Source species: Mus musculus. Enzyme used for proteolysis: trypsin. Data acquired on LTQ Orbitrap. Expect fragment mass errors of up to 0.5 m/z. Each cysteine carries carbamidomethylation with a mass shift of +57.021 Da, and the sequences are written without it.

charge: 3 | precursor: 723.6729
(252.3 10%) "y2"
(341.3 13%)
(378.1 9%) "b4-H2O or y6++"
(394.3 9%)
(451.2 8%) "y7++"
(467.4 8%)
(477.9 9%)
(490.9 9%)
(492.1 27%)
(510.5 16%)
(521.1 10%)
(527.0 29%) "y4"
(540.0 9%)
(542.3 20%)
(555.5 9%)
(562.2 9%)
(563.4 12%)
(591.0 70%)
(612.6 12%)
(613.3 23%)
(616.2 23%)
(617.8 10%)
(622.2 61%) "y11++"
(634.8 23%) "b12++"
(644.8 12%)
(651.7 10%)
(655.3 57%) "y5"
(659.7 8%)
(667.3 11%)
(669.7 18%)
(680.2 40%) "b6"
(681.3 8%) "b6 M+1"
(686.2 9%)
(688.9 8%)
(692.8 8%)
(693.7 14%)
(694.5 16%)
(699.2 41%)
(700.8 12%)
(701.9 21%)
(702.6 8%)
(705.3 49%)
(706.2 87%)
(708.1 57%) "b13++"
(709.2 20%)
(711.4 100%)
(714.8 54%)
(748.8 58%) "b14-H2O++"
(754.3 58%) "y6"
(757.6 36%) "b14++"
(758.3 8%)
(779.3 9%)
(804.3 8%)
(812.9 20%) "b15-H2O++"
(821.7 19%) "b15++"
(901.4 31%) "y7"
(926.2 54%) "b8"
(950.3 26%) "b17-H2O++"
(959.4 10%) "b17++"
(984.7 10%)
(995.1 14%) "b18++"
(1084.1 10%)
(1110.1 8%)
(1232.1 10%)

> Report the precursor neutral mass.
2167.997 Da = 3 × (m/z − 1.00728).

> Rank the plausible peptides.
GPQLFHMDPSGTFVQCDAR(+6)
P(correct): 99%